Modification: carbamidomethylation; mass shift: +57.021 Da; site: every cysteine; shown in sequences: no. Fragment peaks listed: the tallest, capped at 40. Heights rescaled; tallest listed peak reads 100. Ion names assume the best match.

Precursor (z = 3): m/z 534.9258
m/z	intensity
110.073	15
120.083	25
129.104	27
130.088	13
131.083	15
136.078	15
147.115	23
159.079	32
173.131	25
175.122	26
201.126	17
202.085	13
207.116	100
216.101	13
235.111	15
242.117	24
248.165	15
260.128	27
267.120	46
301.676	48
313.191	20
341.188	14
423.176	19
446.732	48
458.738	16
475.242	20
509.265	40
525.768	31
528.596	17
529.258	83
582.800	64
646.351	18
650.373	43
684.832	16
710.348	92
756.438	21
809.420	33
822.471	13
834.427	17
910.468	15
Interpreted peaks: none made
Best candidate: no peptide assigned

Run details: Sample conditions: material: bacterial cells; medium: meat simulation medium; time: exponential growth phase. Protein digestion was performed with trypsin. Acquisition: HCD on Q Exactive HF-X.